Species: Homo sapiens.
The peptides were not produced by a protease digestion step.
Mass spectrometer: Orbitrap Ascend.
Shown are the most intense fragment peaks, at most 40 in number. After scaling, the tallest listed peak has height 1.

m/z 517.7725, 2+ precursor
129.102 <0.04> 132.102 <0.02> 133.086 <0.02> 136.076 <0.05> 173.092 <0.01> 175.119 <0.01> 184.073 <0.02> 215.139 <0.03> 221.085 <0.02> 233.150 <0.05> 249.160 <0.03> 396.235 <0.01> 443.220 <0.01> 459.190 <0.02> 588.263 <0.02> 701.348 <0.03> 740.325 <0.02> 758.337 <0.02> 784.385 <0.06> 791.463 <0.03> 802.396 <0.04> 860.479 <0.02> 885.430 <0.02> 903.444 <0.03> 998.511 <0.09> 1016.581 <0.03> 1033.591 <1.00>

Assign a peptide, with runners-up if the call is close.
KEQSDLTTL (0.95)

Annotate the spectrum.
y1 132.102, y2-H2O 215.139, y2 233.150, b8-H2O++ 443.220, b5 588.263, b6 701.348, b7-H2O 784.385, b7 802.396, b8-H2O 885.430, b8 903.444

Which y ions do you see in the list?
y1 and y2.

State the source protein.
G protein pathway suppressor 2 (GPS2, Q13227), residues 103 to 111.

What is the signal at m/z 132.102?
m/z 132.102 is labelled y1, which refers to the last residue (L), charge 1+.